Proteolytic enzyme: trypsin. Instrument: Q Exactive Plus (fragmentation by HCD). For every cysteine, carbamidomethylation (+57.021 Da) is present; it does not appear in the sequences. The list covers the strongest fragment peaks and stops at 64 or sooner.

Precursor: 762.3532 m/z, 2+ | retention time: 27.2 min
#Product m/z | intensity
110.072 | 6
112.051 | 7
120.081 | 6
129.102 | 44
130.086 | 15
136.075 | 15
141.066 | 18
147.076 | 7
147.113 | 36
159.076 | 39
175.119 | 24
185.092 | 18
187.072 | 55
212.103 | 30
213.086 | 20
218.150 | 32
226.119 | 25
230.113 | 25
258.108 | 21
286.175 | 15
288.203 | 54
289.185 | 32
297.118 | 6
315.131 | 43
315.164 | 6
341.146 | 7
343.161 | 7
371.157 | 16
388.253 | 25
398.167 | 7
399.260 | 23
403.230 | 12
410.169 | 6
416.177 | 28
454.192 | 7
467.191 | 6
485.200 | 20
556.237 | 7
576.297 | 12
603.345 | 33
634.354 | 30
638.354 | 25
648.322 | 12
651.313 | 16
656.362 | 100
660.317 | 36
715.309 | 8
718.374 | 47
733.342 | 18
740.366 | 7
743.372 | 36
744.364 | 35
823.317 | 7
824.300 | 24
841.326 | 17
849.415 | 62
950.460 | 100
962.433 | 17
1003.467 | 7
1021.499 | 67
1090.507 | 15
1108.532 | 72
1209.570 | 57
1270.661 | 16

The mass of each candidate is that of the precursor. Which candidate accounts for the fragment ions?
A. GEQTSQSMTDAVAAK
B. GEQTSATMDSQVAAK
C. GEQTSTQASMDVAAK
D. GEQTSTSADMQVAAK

B (GEQTSATMDSQVAAK).

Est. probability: 99%
Ions assigned: {"y1": 147.113, "y2": 218.150, "y3": 289.185, "y4": 388.253, "y6": 603.345, "y7": 718.374, "y8": 849.415, "y9": 950.460, "y10": 1021.499, "y11": 1108.532, "y12": 1209.570, "b2": 187.072, "b3": 315.131, "b4": 416.177, "y1-H2O": 129.102, "y1-NH3": 130.086, "y13-H2O^2+": 660.317, "b3-H2O": 297.118, "b4-H2O": 398.167, "b5-H2O": 485.200, "b6-H2O": 556.237, "a2": 159.076, "int QT-H2O": 212.103, "int QT": 230.113, "int EQ": 258.108, "int SQV": 315.164}